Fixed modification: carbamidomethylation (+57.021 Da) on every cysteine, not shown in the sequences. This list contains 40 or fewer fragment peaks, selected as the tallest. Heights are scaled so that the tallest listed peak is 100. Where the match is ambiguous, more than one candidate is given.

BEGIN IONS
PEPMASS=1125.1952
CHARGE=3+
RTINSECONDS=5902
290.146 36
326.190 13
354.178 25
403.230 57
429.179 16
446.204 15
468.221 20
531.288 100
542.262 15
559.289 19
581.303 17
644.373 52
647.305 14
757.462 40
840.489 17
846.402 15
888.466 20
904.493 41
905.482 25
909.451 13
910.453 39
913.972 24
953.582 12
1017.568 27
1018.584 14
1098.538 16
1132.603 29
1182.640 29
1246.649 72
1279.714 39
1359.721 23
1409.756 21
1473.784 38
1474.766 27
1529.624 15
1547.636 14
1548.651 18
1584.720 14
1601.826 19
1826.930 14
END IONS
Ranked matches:
1. QTFSISSMSENGYDPQQNLNDLM(+15.99)LLQLDR, 0.90
Modifications: oxidation on M23; Error: +1.1 ppm; Share of listed intensity explained: 73%; Bond coverage: 13 of 28; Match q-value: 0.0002; From protein: Azurocidin (AZU1, P20160); Residues: 95-123; Taxon: Homo sapiens; Neutral mass: 3372.564 Da; Order taken from the database: Q1-D14, P15-Q16, D28-R29
Assignments: 531.288 is y4; 1246.649 is y10; 403.230 is y3; 644.373 is y5; 904.493 is y7; 757.462 is y6; 1473.784 is y12; 290.146 is y2; 1132.603 is y9; 1182.640 is y10-CH4SO; 1017.568 is y8; 354.178 is internal PQQ; 913.972 is y15 2+; 1359.721 is y11; 468.221 is internal PQQN; 559.289 is b5-H2O; 1601.826 is y13; 1548.651 is b14 isotope; 840.489 is y7-CH4SO; 581.303 is internal PQQNL; 446.204 is b4-H2O; 1529.624 is b14-H2O; 1547.636 is b14; 647.305 is b6-NH3; 1826.930 is y15; 953.582 is y8-CH4SO

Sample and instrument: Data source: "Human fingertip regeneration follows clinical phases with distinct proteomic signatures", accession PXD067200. The biological source of the sample is Homo sapiens. Sample details: material: wound fluid; clinical group: fingertip amputation wound; treatment: silicone finger cap. Protease used: trypsin. Analysis was carried out on Q Exactive HF.